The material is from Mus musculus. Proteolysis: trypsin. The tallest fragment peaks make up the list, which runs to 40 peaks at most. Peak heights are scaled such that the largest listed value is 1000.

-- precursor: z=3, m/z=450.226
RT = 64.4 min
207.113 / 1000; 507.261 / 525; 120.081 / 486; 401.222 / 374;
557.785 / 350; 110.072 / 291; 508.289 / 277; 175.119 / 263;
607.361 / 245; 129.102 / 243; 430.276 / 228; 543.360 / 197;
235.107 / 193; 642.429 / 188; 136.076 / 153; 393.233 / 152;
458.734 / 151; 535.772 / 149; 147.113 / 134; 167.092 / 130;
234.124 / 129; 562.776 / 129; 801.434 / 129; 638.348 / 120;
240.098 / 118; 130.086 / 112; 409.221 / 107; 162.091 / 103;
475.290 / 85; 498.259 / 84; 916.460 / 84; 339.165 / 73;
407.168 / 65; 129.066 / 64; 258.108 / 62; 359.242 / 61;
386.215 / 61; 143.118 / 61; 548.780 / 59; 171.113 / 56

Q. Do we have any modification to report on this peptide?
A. Yes, the peptide has carbamidomethylation on H6.

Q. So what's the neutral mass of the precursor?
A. 1347.656 Da; that is (m/z − 1.00728) times 3.

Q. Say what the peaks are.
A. 110.072 -> imm. H; 120.081 -> imm. F; 136.076 -> imm. Y; 175.119 -> y1; 207.113 -> a2; 235.107 -> b2; 401.222 -> y6^2; 407.168 -> internal PDH[Carbamidomethyl]; 409.221 -> y3; 458.734 -> y7^2; 498.259 -> y8-H2O^2; 507.261 -> y8^2; 508.289 -> y4; 548.780 -> y9-H2O^2; 557.785 -> y9^2; 607.361 -> y5; 801.434 -> y6; 916.460 -> y7

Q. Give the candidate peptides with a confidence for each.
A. SFTPDH[Carbamidomethyl]VVYAR, 90%